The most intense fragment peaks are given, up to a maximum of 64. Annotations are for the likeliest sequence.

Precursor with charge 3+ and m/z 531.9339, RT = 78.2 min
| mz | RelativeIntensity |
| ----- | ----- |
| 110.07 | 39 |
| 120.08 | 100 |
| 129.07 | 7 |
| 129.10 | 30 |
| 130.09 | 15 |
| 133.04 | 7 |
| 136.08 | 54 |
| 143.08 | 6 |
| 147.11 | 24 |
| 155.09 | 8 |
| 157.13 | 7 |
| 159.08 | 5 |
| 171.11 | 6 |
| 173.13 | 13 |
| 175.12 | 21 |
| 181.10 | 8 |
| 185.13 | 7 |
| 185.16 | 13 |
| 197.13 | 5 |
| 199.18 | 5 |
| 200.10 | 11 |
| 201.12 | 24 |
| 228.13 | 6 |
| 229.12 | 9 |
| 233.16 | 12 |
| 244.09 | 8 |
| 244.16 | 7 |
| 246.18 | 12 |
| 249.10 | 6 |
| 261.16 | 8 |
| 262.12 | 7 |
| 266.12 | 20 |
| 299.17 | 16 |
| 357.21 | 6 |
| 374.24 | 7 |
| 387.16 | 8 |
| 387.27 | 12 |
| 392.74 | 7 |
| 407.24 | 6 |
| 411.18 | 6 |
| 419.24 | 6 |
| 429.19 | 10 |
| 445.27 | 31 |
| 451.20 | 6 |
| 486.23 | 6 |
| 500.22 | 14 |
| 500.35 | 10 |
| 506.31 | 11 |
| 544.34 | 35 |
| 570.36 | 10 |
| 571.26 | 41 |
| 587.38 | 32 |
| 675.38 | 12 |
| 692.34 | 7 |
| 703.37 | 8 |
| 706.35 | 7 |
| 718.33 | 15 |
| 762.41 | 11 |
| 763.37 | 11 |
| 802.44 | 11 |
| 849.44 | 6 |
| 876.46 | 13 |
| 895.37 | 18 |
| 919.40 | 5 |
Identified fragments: 147.11 y1 +K; 246.18 y2 +V; 374.24 y3 +Q; 445.27 y4 +A; 544.34 y5 +V; 675.38 y6 +M; 762.41 y7 +S; 876.46 y8 +N; 266.12 b2 +HQ; 429.19 b3 +Y; 500.22 b4 +A; 571.26 b5 +A; 718.33 b6 +F; 919.40 b8 +NS; 129.10 y1-H2O; 130.09 y1-NH3; 357.21 y3-NH3; 249.10 b2-NH3; 411.18 b3-H2O; 451.20 b8-H2O++; 143.08 internal AA; 171.11 internal VA; 200.10 internal AQ; 228.13 internal QV; 262.12 internal FN; 299.17 internal VAQ; 110.07 imm(H); 120.08 imm(F); 136.08 imm(Y)
Proposed peptides:
1. HQYAAFNSMVAQVK - 99%
Modifications: none
Formula: C71H108N20O20S
Error: +1.8 ppm
Explained intensity: 62%
Backbone bonds with an ion: 12 of 13
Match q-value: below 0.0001
From protein: Rapunzel 2 (rpz2, A0A671VVZ3)

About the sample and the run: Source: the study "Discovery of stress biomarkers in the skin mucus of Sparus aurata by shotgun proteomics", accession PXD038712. The origin of the sample is Sparus aurata. Experimental condition: material: skin mucus; treatment: hypoxia. Protease used: trypsin. Note that the instrument was Q Exactive.